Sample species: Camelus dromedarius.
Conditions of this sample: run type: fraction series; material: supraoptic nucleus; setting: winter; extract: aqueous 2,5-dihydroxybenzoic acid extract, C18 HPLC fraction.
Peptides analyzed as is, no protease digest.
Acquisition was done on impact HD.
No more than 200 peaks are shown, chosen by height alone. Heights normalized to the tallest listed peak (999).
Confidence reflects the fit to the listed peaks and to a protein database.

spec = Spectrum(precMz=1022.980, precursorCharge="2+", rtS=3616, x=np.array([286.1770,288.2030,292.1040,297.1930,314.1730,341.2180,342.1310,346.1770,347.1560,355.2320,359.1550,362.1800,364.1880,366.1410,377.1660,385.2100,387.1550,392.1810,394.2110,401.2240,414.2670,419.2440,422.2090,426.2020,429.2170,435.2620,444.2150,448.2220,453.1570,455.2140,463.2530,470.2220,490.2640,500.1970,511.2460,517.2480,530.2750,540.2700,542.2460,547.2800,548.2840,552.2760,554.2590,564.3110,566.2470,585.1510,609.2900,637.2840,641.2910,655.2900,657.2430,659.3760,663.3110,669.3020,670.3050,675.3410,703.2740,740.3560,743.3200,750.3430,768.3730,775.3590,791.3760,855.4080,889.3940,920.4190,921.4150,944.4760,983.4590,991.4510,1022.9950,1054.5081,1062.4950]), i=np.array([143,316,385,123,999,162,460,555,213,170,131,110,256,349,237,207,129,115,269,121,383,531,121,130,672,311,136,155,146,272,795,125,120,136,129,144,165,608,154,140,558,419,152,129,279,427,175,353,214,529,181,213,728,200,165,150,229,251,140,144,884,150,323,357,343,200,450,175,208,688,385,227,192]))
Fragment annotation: 286.1770 (a3), 288.2030 (y2), 314.1730 (b3), 342.1310 (int. PED), 419.2440 (y3), 455.2140 (int. PEDL), 530.2750 (y4-H2O), 540.2700 (b5), 542.2460 (int. PEDLS), 548.2840 (y4), 637.2840 (b6-H2O), 655.2900 (b6), 663.3110 (y5), 670.3050 (int. PEDLSQ), 768.3730 (b7), 791.3760 (y6), 855.4080 (b8), 920.4190 (y7), 983.4590 (b9), 991.4510 (y8), 1054.5081 (b10), 1062.4950 (y9)
Suggested sequence: ALEPEDLSQAAEQDEMRL
How sure: 99%
Formula: C84H137N23O34S | Explained intensity: 43% | Bond coverage: 13 of 17 | Protein: Somatostatin (Cadr_000000562, A0A5N4EHR1) | Species: Camelus dromedarius | Precursor neutral mass: 2043.945 Da | Order not fixed by the main ion series: A1-E3, P4-E5, R17-L18